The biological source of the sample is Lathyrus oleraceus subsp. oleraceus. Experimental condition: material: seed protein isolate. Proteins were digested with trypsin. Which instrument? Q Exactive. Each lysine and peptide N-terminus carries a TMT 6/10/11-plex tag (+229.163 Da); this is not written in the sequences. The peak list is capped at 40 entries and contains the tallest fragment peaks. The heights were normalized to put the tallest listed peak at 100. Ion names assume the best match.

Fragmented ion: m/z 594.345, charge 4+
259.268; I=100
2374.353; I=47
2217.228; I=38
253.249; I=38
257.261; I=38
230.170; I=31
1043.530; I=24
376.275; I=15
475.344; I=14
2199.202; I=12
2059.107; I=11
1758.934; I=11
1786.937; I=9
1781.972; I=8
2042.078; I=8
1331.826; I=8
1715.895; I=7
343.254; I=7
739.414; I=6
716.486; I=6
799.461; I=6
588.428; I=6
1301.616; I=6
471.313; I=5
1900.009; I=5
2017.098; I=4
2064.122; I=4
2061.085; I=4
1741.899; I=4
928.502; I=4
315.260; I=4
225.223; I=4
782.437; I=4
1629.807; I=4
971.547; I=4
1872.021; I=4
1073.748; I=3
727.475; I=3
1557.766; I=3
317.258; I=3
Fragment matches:
376.275 → y1 +K
475.344 → y2 +V
588.428 → y3 +I
716.486 → y5 +GA
1073.748 → y6 +K
1331.826 → y8 +EE
343.254 → b1 +L
471.313 → b2 +Q
799.461 → b5 +GRN[+0.9840]
928.502 → b6 +E
1043.530 → b7 +D
1301.616 → b9 +EE
1715.895 → b11 +KG
1786.937 → b12 +A
1900.009 → b13 +I
782.437 → b5-NH3
315.260 → a1
1758.934 → a12
1872.021 → a13
2374.353 → p
230.170 → cleaved tag
Candidates:
1) LQGRN[+0.9840]EDEEKGAIVK - 0.98
Modifications: deamidation on N5; Molecular formula: C94[13C]12H179N24[15N]3O33; Theoretical neutral mass: 2373.3472 Da; Bonds covered: 11 of 14; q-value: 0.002; Measured neutral mass: 2373.351 Da